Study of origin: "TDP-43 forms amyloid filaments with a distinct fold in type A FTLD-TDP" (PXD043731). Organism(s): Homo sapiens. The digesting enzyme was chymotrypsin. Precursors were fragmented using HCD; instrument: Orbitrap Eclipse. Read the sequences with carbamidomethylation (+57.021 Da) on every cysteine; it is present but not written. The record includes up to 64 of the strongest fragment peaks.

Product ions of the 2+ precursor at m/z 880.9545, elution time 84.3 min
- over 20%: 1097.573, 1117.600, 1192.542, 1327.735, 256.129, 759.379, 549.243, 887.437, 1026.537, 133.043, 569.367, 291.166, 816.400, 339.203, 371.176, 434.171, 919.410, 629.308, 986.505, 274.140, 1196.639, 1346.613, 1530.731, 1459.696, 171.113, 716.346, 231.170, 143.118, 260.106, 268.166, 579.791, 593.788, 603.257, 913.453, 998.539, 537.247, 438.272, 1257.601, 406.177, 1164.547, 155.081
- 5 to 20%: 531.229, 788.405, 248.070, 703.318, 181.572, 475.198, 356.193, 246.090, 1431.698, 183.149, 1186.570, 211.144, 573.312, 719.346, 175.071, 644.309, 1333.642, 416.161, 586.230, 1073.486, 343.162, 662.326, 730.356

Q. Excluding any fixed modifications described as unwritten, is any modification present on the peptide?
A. Negative.

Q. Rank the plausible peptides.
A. SSVCPLPAGHGEPGIAVL
Chance of being right: 99%
Alternatives: none

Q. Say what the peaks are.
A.
| m/z | ion |
|---|---|
| 1117.600 | y12+ |
| 1192.542 | b12+ |
| 1327.735 | y14+ |
| 256.129 | b3-H2O+ |
| 549.243 | PAGHGE internal |
| 133.043 | imm(C(cam)) |
| 569.367 | y6+ |
| 339.203 | LPAG internal |
| 371.176 | CPL internal |
| 434.171 | b4+ |
| 274.140 | b3+ |
| 1346.613 | b14+ |
| 1530.731 | b16+ |
| 1459.696 | b15+ |
| 231.170 | y2+ |
| 268.166 | PGI internal |
| 438.272 | PGIAV internal |
| 406.177 | a4+ |
| 1164.547 | a12+ |
| 1431.698 | a15+ |
| 573.312 | PLPAGH internal |
| 175.071 | b2+ |
| 644.309 | b6+ |
| 416.161 | b4-H2O+ |
| 730.356 | b15++ |

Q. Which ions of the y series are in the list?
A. y2, y6, y12 and y14.

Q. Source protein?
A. Kelch-like protein 22 (KLHL22, Q53GT1), residues 525 to 542.

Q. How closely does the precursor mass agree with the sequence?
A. The mass error is +1.0 ppm, as the calculated m/z is 880.9536.